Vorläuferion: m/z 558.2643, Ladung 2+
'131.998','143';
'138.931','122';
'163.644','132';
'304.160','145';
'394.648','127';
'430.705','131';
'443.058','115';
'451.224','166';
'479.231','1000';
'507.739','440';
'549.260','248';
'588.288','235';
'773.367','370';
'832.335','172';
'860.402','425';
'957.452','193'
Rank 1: TGPSGQHFER
ID confidence: very high, 99%
Molecular formula: C47H70N16O16; Theoretical neutral mass: 1114.5156 Da; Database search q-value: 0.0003; From protein: Trimethylamine methyltransferase (CPZ25_006305, A0A4P9C6L3); Species: Eubacterium maltosivorans; Neutral mass: 1114.514 Da; Stretches of unproven order: G5-Q6, E9-R10
Matched peaks: 304.160 y2, 430.705 y7^2, 451.224 y3, 479.231 y8^2, 507.739 y9^2, 549.260 parent-H2O^2, 588.288 y4, 773.367 y6, 860.402 y7, 957.452 y8

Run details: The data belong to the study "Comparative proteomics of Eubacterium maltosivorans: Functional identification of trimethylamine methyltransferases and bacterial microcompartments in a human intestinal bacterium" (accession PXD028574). The specimen is from Eubacterium maltosivorans. Sample details: material: cells; medium: basal medium with 2.5 g/L peptone and 2.5 g/L yeast extract; treatment: carnitine; dose: 20 mM; time: late exponential phase. Proteolysis was carried out with trypsin. Instrument = Orbitrap Exploris 480; fragmentation = HCD.